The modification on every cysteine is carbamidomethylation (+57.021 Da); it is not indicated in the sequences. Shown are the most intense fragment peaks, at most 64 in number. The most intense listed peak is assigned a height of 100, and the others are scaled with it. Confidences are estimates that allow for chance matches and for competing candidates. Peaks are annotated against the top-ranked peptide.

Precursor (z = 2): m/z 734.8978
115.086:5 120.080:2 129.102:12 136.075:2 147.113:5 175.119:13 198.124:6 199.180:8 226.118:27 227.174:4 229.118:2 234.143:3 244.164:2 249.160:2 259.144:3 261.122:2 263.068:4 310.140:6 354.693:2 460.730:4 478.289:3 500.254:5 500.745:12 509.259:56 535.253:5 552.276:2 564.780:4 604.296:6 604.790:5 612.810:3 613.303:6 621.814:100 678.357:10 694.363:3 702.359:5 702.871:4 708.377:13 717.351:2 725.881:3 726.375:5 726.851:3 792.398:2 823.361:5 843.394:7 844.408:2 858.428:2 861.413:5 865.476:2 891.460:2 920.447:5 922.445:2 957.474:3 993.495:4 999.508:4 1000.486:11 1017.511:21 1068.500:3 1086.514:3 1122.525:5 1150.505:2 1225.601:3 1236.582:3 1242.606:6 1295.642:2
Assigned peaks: 175.119 [y1 +R], 478.289 [y3 +FR], 708.377 [y5 +TE], 920.447 [y7 +PD], 460.730 [y7^2], 1017.511 [y8 +P], 509.259 [y8^2], 1242.606 [y10 +PQ], 621.814 [y10^2], 678.357 [y11^2 +L], 227.174 [b2 +LL], 999.508 [y8-H2O], 1000.486 [y8-NH3], 500.254 [y8-H2O^2], 500.745 [y8-NH3^2], 564.780 [y9-NH3^2], 1225.601 [y10-NH3], 612.810 [y10-H2O^2], 613.303 [y10-NH3^2], 199.180 [a2], 726.375 [precursor-NH3^2], 198.124 [internal-PQ-CO], 226.118 [internal-PQ], 310.140 [internal-PPD], 535.253 [internal-PQPPD], 120.080 [immonium F]
Sequence: LLPQPPDTEFRR
P(correct): 99%
Chemical formula: C66H105N19O19 | Calculated monoisotopic mass: 1467.7834 Da | Cleavages seen: 7 of 11 | Neutral mass: 1467.781 Da | Order not fixed by the main ion series: P3-Q4, P6-D7, T8-E9, F10-R11

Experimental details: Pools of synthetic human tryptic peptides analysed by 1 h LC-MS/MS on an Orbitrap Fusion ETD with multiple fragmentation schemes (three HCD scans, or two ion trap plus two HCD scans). Sample conditions: run type: standard. Fragmented by HCD. No biological sample was used; the peptides were synthesised.